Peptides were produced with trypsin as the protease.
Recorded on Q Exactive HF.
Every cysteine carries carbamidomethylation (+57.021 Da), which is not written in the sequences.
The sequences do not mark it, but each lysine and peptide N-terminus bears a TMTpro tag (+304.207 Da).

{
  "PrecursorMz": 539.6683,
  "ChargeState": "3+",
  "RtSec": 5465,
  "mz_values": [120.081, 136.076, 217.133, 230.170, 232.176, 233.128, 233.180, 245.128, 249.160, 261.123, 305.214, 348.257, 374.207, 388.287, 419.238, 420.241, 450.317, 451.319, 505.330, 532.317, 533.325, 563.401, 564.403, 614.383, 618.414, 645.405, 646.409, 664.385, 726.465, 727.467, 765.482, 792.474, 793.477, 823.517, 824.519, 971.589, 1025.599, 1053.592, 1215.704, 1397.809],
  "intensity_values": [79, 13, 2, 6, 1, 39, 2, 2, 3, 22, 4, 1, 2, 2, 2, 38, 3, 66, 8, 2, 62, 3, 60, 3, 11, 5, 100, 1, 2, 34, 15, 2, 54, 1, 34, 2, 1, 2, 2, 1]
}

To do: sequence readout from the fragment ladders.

At charge 3+, a precursor m/z of 539.6683 gives a neutral mass of 1615.983 Da.

Here is the y series, read from the C-terminus and starting from water plus a proton (19.018):
y1 451.319: +432.301 = K(+304.21)
y2 564.403: +113.084 = L/I
y3 727.467: +163.064 = Y
y4 824.519: +97.052 = P
y5 971.589: +147.070 = F
Last y ion to whole peptide (MH+): 645.40 = residues left unassigned

Reading the b ions from the N-terminus, with a proton (1.007) as the start:
b1 420.241: +419.234 = D with the terminal +304.21
b2 533.325: +113.084 = L/I
b3 646.409: +113.084 = L/I
b4 793.477: +147.068 = F
b6 1053.592: +260.115 = a gap (could be L/I + M(+15.99), or P + Y, in either order)
Interval from the last b ion to the full peptide (MH+ less H2O): 545.39 = a gap (could be K(+304.21) + L/I, in either order)

So the match is DILFPYIK, and its mass works out to 1615.983 Da. The ladders do not distinguish L from I.

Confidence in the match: 0.99
Explained peaks: 451.319: y1, 564.403: y2, 727.467: y3, 824.519: y4, 971.589: y5, 420.241: b1, 533.325: b2, 646.409: b3, 793.477: b4, 1053.592: b6, 505.330: a2, 618.414: a3, 765.482: a4, 1025.599: a6, 217.133: FP-CO internal, 233.128: PY-CO internal, 245.128: FP internal, 261.123: PY internal, 374.207: PYI internal, 120.081: F immonium, 136.076: Y immonium, 305.214: tag ion